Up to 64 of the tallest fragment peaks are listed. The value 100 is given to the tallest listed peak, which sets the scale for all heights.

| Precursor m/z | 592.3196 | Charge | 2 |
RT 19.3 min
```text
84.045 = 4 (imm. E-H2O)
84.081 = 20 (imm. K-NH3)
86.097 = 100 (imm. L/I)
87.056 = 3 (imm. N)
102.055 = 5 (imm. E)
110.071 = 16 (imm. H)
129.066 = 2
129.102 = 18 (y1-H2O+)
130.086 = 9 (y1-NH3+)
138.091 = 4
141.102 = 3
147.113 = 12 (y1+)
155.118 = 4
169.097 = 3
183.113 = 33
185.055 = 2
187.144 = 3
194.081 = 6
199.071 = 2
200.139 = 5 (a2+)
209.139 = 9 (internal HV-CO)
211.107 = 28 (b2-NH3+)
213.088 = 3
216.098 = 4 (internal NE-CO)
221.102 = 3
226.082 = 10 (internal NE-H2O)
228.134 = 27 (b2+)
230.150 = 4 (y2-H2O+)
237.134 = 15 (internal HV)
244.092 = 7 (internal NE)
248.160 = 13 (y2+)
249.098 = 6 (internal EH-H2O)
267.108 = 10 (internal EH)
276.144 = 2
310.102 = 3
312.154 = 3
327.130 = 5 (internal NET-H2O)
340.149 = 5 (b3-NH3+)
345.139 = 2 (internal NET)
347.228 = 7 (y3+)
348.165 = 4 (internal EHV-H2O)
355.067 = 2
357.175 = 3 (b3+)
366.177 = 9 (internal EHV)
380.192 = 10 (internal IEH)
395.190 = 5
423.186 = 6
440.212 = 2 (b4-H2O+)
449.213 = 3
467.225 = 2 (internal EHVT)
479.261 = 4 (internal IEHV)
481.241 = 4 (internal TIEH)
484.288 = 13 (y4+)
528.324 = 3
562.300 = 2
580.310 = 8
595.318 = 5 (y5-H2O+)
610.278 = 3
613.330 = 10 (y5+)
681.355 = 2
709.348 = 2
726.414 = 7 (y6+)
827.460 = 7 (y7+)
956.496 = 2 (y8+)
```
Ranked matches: {"LNETIEHVTK": "99%"}
Molecular formula: C51H86N14O18
Calculated monoisotopic mass: 1182.6245 Da
Precursor error: +0.2 ppm
Explained intensity: 79%
Cleavages seen: 8 of 9
Protein: Valine--tRNA ligase (valS, A0A0B6APW8)
Position in protein: 615-624
Species: Priestia megaterium
Observed mass: 1182.625 Da
Order not fixed by the main ion series: L1-N2

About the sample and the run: Taxonomy: Priestia megaterium NBRC 15308 = ATCC 14581. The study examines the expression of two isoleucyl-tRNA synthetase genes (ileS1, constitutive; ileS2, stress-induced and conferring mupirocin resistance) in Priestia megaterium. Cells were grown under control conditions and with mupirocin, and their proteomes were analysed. The sample: strain: NBRC 15308 (ATCC 14581). Protease for the digest: trypsin. Run on Q Exactive.